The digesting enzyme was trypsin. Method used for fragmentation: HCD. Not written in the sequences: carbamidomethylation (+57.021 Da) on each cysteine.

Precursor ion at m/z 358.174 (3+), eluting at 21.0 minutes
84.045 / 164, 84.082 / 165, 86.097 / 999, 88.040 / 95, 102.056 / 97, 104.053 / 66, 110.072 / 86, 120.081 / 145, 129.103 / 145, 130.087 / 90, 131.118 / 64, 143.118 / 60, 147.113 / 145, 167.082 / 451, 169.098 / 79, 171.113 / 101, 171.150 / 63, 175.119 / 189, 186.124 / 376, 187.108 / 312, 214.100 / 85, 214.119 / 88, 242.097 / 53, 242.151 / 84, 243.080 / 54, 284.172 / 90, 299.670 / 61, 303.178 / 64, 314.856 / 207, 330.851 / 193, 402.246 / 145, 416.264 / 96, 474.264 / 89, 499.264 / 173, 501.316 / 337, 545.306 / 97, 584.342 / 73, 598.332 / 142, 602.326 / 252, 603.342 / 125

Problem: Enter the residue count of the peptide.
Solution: It contains 9 residues.

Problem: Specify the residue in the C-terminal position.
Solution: The residue is lysine (K).

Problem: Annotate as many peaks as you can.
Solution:
  84.045 Imm-E-18
  84.082 Imm-K-17
  88.040 Imm-D
  102.056 a1
  104.053 Imm-M
  110.072 Imm-H
  129.103 y1-18
  130.087 y1-17
  147.113 y1
  243.080 b2-18
  284.172 y2
  299.670 y5^2+
  499.264 y4
  598.332 y5

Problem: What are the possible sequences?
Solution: {"EMDVVSQHK": 0.99}

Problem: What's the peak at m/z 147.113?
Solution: The peak at m/z 147.113 comes from y1, that is, the last residue (K), charge 1+.

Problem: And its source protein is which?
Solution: Stalled ribosome sensor GCN1 (GCN1, Q92616), residues 212 to 220.